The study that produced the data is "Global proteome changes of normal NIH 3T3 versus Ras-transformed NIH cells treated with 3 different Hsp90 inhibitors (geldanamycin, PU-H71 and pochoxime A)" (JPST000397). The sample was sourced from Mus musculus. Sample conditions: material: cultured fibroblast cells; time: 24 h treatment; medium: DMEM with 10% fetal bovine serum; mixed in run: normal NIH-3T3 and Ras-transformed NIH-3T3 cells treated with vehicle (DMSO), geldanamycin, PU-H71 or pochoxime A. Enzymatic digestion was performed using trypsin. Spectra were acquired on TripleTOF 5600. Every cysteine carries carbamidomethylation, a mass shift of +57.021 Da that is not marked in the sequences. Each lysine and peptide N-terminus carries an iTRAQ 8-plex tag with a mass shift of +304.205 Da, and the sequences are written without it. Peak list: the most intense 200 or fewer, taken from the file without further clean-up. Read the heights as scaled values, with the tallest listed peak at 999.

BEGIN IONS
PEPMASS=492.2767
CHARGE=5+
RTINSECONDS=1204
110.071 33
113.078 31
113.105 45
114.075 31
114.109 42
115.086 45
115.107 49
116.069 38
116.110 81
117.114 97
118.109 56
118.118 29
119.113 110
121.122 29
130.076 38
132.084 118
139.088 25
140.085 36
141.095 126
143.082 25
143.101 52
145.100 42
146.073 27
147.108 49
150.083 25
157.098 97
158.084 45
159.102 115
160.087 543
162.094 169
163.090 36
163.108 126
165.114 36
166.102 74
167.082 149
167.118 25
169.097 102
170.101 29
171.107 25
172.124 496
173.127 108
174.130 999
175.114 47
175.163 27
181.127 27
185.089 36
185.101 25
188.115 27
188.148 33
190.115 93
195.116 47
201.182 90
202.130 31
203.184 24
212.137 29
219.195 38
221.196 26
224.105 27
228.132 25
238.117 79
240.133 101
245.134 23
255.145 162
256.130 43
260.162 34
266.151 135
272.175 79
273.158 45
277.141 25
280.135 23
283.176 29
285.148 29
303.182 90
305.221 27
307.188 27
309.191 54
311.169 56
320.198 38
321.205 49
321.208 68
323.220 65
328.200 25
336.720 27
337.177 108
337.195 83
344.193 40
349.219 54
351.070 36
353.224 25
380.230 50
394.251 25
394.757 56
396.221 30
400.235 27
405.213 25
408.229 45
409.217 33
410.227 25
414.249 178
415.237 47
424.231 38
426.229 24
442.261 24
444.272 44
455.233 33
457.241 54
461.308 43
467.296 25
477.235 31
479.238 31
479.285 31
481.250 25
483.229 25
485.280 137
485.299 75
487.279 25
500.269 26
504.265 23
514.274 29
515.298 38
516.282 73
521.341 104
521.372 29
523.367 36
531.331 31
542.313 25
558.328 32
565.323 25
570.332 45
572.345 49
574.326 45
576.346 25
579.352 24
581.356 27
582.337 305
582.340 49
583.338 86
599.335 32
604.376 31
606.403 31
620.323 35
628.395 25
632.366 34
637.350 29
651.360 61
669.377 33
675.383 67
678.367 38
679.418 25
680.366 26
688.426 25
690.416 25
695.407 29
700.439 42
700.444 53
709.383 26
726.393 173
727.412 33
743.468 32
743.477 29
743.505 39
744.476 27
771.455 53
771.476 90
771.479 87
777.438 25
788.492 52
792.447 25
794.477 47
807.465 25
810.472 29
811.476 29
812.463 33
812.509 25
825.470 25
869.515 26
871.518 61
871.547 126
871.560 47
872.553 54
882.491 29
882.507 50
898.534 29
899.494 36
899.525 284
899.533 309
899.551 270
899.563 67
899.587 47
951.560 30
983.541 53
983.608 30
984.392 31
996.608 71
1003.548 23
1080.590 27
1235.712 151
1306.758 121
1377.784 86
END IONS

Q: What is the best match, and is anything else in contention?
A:
* RAPAAQPPAAAAPSAVGSPAAAPR	very strong, 99%

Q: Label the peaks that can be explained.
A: [(272.175, "y2+"), (414.249, "y4+"), (485.280, "y5+"), (582.337, "y6+"), (669.377, "y7+"), (726.393, "y8+"), (825.470, "y9+"), (983.541, "y11+"), (1080.590, "y12+"), (461.308, "b1+"), (700.439, "b4+"), (771.479, "b5+"), (899.533, "b6+"), (996.608, "b7+"), (1235.712, "b10+"), (1306.758, "b11+"), (1377.784, "b12+"), (255.145, "y2-NH3+"), (651.360, "y7-H2O+"), (882.507, "b6-NH3+"), (574.326, "b9-NH3++"), (871.547, "a6+"), (238.117, "int APS-H2O"), (240.133, "int APA"), (256.130, "int APS"), (266.151, "int PPA"), (113.105, "tag reporter"), (114.109, "tag reporter"), (115.107, "tag reporter"), (116.110, "tag reporter"), (117.114, "tag reporter"), (118.109, "tag reporter"), (118.118, "tag reporter"), (119.113, "tag reporter"), (121.122, "tag reporter"), (583.338, "y6+ isotope"), (872.553, "a6+ isotope")]

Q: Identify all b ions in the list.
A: b1, b4, b5, b6, b7, b10, b11 and b12.

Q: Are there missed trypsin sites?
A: n = 1; after R1.

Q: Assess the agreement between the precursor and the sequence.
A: Expected m/z 492.2784; deviation -3.4 ppm.